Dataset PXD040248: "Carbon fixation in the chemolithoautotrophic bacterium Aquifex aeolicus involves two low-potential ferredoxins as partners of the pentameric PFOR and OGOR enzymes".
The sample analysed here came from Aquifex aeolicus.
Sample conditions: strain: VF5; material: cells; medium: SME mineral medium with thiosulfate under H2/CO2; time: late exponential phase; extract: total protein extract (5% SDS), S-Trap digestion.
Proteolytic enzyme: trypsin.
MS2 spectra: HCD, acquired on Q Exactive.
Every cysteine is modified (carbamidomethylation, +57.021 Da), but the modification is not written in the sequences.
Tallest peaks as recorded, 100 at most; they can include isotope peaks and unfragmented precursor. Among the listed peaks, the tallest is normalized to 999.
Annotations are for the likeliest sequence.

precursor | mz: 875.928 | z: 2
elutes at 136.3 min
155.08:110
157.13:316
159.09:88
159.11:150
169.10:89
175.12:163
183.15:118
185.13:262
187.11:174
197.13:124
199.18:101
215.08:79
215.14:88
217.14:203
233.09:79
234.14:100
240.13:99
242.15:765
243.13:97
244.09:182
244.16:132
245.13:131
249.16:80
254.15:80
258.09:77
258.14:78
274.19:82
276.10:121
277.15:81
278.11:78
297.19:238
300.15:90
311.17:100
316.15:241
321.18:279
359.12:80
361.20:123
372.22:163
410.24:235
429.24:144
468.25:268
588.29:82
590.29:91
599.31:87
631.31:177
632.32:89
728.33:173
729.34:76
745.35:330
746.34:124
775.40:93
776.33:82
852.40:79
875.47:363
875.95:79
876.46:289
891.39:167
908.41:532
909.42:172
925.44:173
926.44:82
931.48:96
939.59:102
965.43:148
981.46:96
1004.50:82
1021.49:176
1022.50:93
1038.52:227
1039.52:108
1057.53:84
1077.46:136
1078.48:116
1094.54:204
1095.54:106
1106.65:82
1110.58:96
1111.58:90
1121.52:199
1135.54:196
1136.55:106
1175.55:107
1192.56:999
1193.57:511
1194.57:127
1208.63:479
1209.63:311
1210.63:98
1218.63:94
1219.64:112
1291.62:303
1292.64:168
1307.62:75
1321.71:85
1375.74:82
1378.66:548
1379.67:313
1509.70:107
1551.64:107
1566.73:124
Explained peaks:
* 234.14 = y2 +SK
* 321.18 = y3 +S
* 468.25 = y4 +F
* 631.31 = y5 +Y
* 745.35 = y6 +N
* 908.41 = y7 +Y
* 1021.49 = y8 +L
* 1135.54 = y9 +N
* 1192.56 = y10 +G
* 1291.62 = y11 +V
* 1378.66 = y12 +S
* 1509.70 = y13 +M
* 1566.73 = y14 +G
* 185.13 = b2 +AL
* 242.15 = b3 +G
* 728.33 = y6-NH3
* 891.39 = y7-NH3
* 1175.55 = y10-NH3
* 746.34 = y13-H2O²⁺
* 157.13 = a2
* 159.11 = int(SV-CO)
* 169.10 = int(SV-H2O)
* 187.11 = int(SV)
* 249.16 = int(LY-CO)
* 258.09 = int(GMS-H2O)
* 276.10 = int(GMS)
* 277.15 = int(LY)
* 278.11 = int(YN)
* 632.32 = y5 iso1
* 909.42 = y7 iso1
* 1022.50 = y8 iso1
* 1136.55 = y9 iso1
* 1193.57 = y10 iso1
* 1194.57 = y10 iso2
* 1379.67 = y12 iso1
Leading candidate: ALGMSVGNLYNYFSSK [99%]
Elemental formula: C79H119N19O24S | Monoisotopic mass: 1749.8396 Da | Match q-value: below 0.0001 | Precursor neutral mass: 1749.841 Da | Order not fixed by the main ion series: A1-L2, S15-K16
Probably mixed in: DQDSWGVDLM(ox)WEQK, 2+, precursor 876.88. Ions: b2 244.09, b3 359.12, y4 590.29, y7 965.43, y9 1121.52